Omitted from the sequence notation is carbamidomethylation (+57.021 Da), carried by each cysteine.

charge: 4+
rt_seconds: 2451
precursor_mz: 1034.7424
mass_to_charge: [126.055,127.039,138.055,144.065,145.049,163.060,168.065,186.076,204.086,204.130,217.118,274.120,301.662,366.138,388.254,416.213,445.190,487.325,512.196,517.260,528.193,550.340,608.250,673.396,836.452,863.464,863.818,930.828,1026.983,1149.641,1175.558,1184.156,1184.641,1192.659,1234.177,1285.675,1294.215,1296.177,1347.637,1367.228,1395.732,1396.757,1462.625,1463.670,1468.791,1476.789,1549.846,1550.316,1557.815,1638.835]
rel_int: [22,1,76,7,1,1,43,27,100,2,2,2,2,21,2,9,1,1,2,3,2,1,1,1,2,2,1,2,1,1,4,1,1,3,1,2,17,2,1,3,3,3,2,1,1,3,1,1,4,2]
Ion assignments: 138.055 HexNAc fragment; 144.065 HexNAc fragment; 168.065 HexNAc-2H2O; 186.076 HexNAc-H2O; 204.086 HexNAc; 366.138 HexHexNAc; 388.254 y4; 487.325 y5; 528.193 Hex2HexNAc; 550.340 b5; 673.396 y7; 836.452 y8; 930.828 Y2(3+); 1149.641 y11; 1192.659 Y0(2+); 1294.215 Y1(2+); 1395.732 Y2(2+); 1468.791 y14-H2O; 1557.815 Y4(2+); 1638.835 Y5(2+)
Proposed peptide: LVTVHAYNHTVSLIYGEVGLAK carrying about 1752 Da of N-glycan of unsettled composition
Confidence: 0.90
Neutral mass: 4134.940 Da

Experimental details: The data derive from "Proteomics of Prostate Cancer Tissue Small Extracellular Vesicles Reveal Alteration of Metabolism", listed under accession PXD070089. The origin of the sample is Mus musculus. The sample was digested using trypsin. Instrument used: Q Exactive HF. Fragmentation used: HCD.